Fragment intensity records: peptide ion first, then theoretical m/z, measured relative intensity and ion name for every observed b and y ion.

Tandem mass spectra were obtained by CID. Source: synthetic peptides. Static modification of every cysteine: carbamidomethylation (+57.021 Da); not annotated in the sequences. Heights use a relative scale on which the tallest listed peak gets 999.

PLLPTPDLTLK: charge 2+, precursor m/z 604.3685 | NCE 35
211.144	240	b2
324.228	290	b3
442.758	30	y8^2+
474.329	20	y4
499.300	210	y9^2+
686.408	30	y6
734.408	20	b7
787.456	20	y7
884.509	999	y8
997.593	180	y9
1110.677	10	y10

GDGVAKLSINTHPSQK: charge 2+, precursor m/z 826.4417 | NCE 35
275.171	20	y2
329.146	70	b4
362.203	60	y3
364.701	20	b8^2+
400.183	150	b5
459.256	609	y4
462.749	50	y8^2+
506.265	30	y9^2+
528.278	50	b6
528.788	50	b11^2+
562.807	10	y10^2+
596.315	70	y5
597.317	60	b12^2+
626.854	90	y11^2+
641.362	330	b7
645.844	40	b13^2+
662.373	230	y12^2+
689.360	50	b14^2+
697.363	110	y6
711.907	70	y13^2+
728.394	120	b8
740.418	999	y14^2+
753.389	300	b15^2+
797.931	30	y15^2+
811.406	310	y7
841.478	90	b9
924.490	180	y8
955.521	20	b10
1011.522	679	y9
1056.568	40	b11
1124.606	480	y10
1193.627	579	b12
1252.701	80	y11
1290.680	30	b13
1323.738	70	y12
1377.712	20	b14

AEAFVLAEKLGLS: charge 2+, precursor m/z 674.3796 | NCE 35
219.134	30	y2
272.124	20	b3
276.155	20	y3
359.211	20	y7^2+
389.239	50	y4
419.193	120	b4
465.287	10	y9^2+
517.334	140	y5
518.261	150	b5
536.805	50	b10^2+
538.821	470	y10^2+
565.316	80	b11^2+
574.340	170	y11^2+
621.858	519	b12^2+
631.345	260	b6
638.861	200	y12^2+
646.377	999	y6
702.382	90	b7
717.414	160	y7
830.498	180	y8
831.425	140	b8
929.567	100	y9
959.520	80	b9
1072.604	90	b10
1076.635	20	y10
1129.625	130	b11
1147.672	10	y11

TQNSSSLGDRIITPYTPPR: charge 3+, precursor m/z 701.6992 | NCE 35
230.114	40	b2
272.172	20	y2
317.171	10	y5^2+
344.156	20	b3
365.698	80	y6^2+
369.224	40	y3
416.222	90	y7^2+
431.188	20	b4
470.272	50	y4
518.221	20	b5
523.747	20	b10^2+
529.306	20	y9^2+
580.289	110	b11^2+
605.253	30	b6
607.356	80	y10^2+
633.336	90	y5
636.831	220	b12^2+
664.870	200	y11^2+
687.355	320	b13^2+
693.380	380	y12^2+
718.337	50	b7
730.388	230	y6
735.881	40	b14^2+
749.922	70	y13^2+
775.358	40	b8
793.438	90	y14^2+
817.413	50	b15^2+
831.436	230	y7
836.954	200	y15^2+
867.936	80	b16^2+
880.471	160	y16^2+
890.385	30	b9
916.463	200	b17^2+
937.492	999	y17^2+
944.520	100	y8
964.989	40	b18^2+
1001.521	40	y18^2+
1046.486	10	b10
1159.570	30	b11
1272.654	40	b12
1373.702	40	b13

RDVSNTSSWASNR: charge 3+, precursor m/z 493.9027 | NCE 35
289.162	95	y2
317.159	333	y5^2+
337.167	190	b6^2+
360.675	333	y6^2+
376.194	714	y3
380.683	190	b7^2+
404.191	95	y7^2+
424.199	95	b8^2+
447.231	999	y4
517.239	571	b9^2+
552.757	666	b10^2+
572.279	48	b5
596.273	143	b11^2+
633.310	428	y5
673.326	95	b6
720.342	428	y6
760.358	238	b7
807.374	48	y7
847.390	190	b8

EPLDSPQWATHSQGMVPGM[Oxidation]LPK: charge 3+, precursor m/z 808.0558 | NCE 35
329.683	50	y6^2+
357.250	10	y3
379.217	20	y7^2+
455.214	10	b4
542.246	10	b5
561.307	20	y5
580.794	20	y11^2+
649.323	120	y12^2+
658.359	799	y6
675.310	20	b12^2+
699.847	150	y13^2+
735.366	340	y14^2+
739.339	20	b13^2+
757.428	160	y7
767.357	40	b7
828.405	190	y15^2+
882.904	80	b16^2+
888.468	50	y8
892.435	20	y16^2+
931.431	50	b17^2+
940.961	999	y17^2+
945.490	220	y9
984.477	370	y18^2+
1024.473	30	b9
1033.459	50	b19^2+
1041.990	200	y19^2+
1073.548	20	y10
1090.001	80	b20^2+
1098.532	80	y20^2+
1125.521	20	b10
1138.527	30	b21^2+
1147.059	20	y21^2+
1160.580	20	y11

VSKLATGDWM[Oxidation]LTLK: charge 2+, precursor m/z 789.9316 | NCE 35
260.197	37	y2
315.203	111	b3
361.245	92	y3
386.714	37	b8^2+
428.287	426	b4
474.329	92	y4
499.324	259	b5
600.372	278	b6
609.813	19	b11^2+
621.364	92	y5
657.393	92	b7
660.337	74	b12^2+
696.881	629	y12^2+
716.879	37	b13^2+
740.397	278	y13^2+
772.420	814	b8
807.443	370	y6
922.470	185	y7
958.499	55	b9
979.492	629	y8
1080.539	870	y9
1105.535	74	b10
1151.577	999	y10
1218.619	92	b11
1264.661	481	y11
1319.666	74	b12
1392.755	19	y12
1432.750	74	b13

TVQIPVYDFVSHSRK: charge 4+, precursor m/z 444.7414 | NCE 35
201.123	130	b2
325.838	30	y8^3+
329.182	150	b3
357.206	30	y6^2+
380.193	420	y9^3+
430.741	150	y7^2+
483.261	60	y12^3+
488.254	420	y8^2+
525.947	839	y13^3+
539.319	320	b5
558.970	60	y14^3+
569.786	999	y9^2+
614.337	20	y5
619.320	100	y10^2+
638.387	140	b6
667.846	370	y11^2+
724.388	10	y12^2+

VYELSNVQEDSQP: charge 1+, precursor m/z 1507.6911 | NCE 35
703.289	30	y6
706.341	10	b6
805.409	90	b7
916.401	40	y8
933.468	60	b8
1003.433	10	y9
1062.510	70	b9
1177.537	90	b10
1264.569	80	b11
1392.628	999	b12

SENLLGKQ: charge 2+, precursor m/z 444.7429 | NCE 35
147.076	260	y1
217.082	340	b2
275.171	170	y2
331.125	260	b3
332.193	999	y3
336.706	40	y6^2+
371.708	40	b7^2+
401.227	30	y7^2+
557.293	559	b5
558.361	290	y5
614.314	90	b6
672.404	679	y6
742.409	410	b7

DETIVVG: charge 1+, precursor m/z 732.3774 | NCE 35
245.077	10	b2
346.124	30	b3
459.209	160	b4
558.277	639	b5
617.350	90	y6
657.345	999	b6

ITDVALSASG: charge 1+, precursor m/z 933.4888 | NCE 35
330.166	10	b3
434.225	50	y5
500.271	140	b5
505.262	40	y6
604.330	20	y7
613.356	310	b6
700.388	230	b7
719.357	20	y8
771.425	999	b8
820.405	20	y9
858.457	909	b9

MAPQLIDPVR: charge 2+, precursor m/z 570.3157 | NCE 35
371.240	60	y3
469.277	999	y8^2+
486.267	80	y4
504.795	20	y9^2+
541.280	40	b5
599.351	60	y5
654.364	60	b6
712.435	40	y6
769.391	30	b7
937.547	40	y8